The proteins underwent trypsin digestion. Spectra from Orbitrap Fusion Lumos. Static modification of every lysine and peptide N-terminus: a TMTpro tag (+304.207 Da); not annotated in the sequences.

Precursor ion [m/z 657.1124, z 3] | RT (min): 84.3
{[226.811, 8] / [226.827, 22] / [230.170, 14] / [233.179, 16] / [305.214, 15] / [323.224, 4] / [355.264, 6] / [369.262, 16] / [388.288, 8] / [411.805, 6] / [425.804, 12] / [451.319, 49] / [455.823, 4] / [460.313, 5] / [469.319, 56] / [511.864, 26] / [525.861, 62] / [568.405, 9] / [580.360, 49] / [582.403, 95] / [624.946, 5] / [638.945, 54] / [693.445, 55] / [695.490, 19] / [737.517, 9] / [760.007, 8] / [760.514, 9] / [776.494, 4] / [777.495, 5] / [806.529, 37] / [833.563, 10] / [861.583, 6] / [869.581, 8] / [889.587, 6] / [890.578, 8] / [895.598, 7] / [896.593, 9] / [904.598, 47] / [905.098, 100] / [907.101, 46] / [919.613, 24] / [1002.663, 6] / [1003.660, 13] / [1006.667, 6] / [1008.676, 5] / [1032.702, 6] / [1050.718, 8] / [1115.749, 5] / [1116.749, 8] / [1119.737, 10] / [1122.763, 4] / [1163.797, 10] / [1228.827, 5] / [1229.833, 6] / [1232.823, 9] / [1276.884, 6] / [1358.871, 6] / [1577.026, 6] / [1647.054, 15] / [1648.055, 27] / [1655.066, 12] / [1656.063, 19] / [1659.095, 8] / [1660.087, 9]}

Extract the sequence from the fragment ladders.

Given a precursor m/z of 657.1124 and a charge of 3+, the neutral mass equals 1968.315 Da.

The y series is read from the C-terminus and starts from water plus a proton (19.018):
y1 451.319: +432.301 = K(+304.21)
y2 580.360: +129.041 = E
y3 693.445: +113.085 = L/I
y4 806.529: +113.084 = L/I
y5 919.613: +113.084 = L/I
y6 1032.702: +113.089 = L/I
y7 1119.737: +87.035 = S
y8 1232.823: +113.086 = L/I
From the last y ion up to MH+: 736.50 = K(+304.21) with the terminal +304.21

b-ion series, N-terminus onward, starting at 1.007 (a proton):
b1 737.517: +736.510 = K(+304.21) with the terminal +304.21
b(n) 1050.718: +313.201 = a gap (residues unknown)
b(n) 1163.797: +113.079 = L/I
b(n) 1276.884: +113.087 = L/I
Going from the last b ion to the whole peptide (MH+ minus water): 674.43 = a gap (residues unknown)

KLSILLLEK matches; calculated mass 1968.317 Da. The masses do not tell L from I, so that choice is not read from the ladders.

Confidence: very high
Labelled peaks: [(305.21, "intact tag"), (369.26, "b1 2+"), (425.80, "b2 2+"), (451.32, "y1"), (460.31, "y5 2+"), (469.32, "b3 2+"), (525.86, "b4 2+"), (580.36, "y2"), (582.40, "b5 2+"), (638.95, "b6 2+"), (693.45, "y3"), (695.49, "b7 2+"), (737.52, "b1"), (760.01, "b8 2+"), (760.51, "b8 2+ isotope"), (806.53, "y4"), (919.61, "y5"), (1032.70, "y6"), (1050.72, "b4"), (1119.74, "y7"), (1163.80, "b5"), (1232.82, "y8"), (1276.88, "b6")]